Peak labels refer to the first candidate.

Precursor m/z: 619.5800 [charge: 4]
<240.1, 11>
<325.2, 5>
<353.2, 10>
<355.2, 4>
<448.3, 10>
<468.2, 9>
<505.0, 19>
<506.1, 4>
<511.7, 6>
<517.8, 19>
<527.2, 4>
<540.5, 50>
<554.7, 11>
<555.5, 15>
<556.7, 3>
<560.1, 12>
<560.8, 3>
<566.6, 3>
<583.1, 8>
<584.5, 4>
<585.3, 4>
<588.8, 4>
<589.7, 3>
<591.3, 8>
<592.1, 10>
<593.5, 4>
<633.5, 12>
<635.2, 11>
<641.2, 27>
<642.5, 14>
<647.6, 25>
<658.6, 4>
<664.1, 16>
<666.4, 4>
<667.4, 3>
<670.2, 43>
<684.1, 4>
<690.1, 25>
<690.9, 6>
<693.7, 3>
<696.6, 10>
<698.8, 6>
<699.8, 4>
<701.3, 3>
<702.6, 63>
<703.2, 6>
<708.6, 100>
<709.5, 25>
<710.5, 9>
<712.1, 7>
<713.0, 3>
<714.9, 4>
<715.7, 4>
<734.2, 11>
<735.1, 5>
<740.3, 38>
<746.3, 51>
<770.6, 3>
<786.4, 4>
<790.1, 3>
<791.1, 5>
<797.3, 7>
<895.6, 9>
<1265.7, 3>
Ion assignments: y6++ (355.2), y7+ +W (895.6), y7++ (448.3), y8++ +I (505.0), y9++ +A (540.5), y11++ +TL (647.6), y12++ +E (712.1), y13+++ +K (517.8), y16+++ +ELQ (641.2), y17+++ +S (670.2), y18+++ +D (708.6), y19+++ +L (746.3), b2+ +(-17.03)-QQ (240.1), b3+ +L (353.2), b4+ +D (468.2), b5+ +S (555.5), b7+ +EL (797.3), b10++ +QKE (592.1), b11++ +T (642.5), b12++ +L (698.8), b13++ +A (734.2), b14++ +I (791.1), y19-H2O+++ (740.3), b6-H2O+ (666.4), b10-H2O++ (583.1), b11-H2O+ (1265.7), b11-H2O++ (633.5), b12-H2O++ (690.1), a3+ (325.2), b5+ isotope (556.7)
Peptide call: (-17.03)-QQLDSELQKETLAIWPHLSQK [0.99]
Monoisotopic mass: 2474.2805 Da | Error: +4.2 ppm | Matched intensity: 68% | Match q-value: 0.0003

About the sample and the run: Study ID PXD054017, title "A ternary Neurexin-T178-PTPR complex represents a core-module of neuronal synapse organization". Organisms in this study: Mus musculus and Rattus norvegicus. The sample was digested using trypsin. The fragments were produced by CID. Fragment tolerance: 0.5 m/z.